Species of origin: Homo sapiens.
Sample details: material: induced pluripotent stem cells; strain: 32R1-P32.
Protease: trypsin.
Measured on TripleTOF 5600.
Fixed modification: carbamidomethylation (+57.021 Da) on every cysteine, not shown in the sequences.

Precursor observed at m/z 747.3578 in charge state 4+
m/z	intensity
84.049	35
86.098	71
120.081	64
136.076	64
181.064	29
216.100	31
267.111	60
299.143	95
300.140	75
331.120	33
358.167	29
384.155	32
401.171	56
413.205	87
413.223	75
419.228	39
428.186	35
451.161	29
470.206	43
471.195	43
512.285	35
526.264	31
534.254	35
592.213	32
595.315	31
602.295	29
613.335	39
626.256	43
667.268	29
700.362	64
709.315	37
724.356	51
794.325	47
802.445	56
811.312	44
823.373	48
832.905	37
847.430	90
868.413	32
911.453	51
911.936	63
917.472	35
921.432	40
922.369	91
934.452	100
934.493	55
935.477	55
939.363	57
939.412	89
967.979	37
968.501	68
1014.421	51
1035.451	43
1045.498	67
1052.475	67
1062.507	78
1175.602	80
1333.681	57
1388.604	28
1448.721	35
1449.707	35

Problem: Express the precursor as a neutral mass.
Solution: Computed: 2985.402 Da. Method: (m/z − 1.00728) × 4.

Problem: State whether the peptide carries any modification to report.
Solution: No modifications to list.

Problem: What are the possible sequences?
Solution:
  YYGQNGQQILSASQDGTLQSFSTVHEK (99%)

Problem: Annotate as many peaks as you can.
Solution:
ion	m/z
y_4	512.285
y_5	613.335
y_6	700.362
y_7	847.430
y_8	934.452
y_9	1062.507
y_10	1175.602
y_12	1333.681
y_13	1448.721
y_14+++	526.264
y_18++	967.979
y_24+++	868.413
b_3	384.155
b_5	626.256
b_8	939.412
b_9	1052.475
y_5-H2O	595.315
y_9-NH3	1045.498
b_7-NH3	794.325
b_8-NH3	922.369
b_9-NH3	1035.451
a_2	299.143
SQ internal	216.100
HE internal	267.111
QNGQ internal	428.186
immonium L/I	86.098
immonium F	120.081
immonium Y	136.076

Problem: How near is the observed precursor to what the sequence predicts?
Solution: Against the calculated m/z of 747.3599, the error is -2.8 ppm.

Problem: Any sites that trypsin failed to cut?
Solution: No, none.